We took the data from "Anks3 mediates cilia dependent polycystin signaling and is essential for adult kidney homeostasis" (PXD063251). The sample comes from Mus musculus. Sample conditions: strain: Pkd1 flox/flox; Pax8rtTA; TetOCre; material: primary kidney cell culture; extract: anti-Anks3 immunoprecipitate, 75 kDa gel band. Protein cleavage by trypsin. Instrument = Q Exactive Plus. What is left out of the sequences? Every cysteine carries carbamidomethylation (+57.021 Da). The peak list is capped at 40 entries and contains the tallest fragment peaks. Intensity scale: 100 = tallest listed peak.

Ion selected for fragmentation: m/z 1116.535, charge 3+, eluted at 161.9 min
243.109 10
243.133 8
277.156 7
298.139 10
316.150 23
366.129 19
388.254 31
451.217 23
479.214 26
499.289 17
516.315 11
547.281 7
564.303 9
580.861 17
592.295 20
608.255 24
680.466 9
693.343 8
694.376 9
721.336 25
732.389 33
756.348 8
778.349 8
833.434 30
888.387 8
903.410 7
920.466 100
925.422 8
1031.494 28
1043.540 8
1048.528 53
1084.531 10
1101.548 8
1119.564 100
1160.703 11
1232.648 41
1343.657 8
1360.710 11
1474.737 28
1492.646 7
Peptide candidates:
- LSDYLEGFQEDLNTTFNQLAQSTSEQGLAK (prob. 99%)
Modifications: none
Elemental formula: C145H223N37O54
Calculated monoisotopic mass: 3346.5841 Da
Share of listed intensity explained: 83%
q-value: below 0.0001
Observed mass: 3346.583 Da
Peak labels: 243.109 int(NQ), 243.133 int(LE), 277.156 int(YL), 298.139 b(3)-18, 316.150 b(3), 366.129 int(SDY), 388.254 y(4), 451.217 a(4), 479.214 b(4), 499.289 y(5)-17, 516.315 y(5), 564.303 a(5), 592.295 b(5), 693.343 a(6), 721.336 b(6), 732.389 y(7), 833.434 y(8), 920.466 y(9), 925.422 b(8), 1031.494 y(10)-17, 1048.528 y(10), 1101.548 y(11)-18, 1119.564 y(11), 1232.648 y(12), 1360.710 y(13), 1474.737 y(14)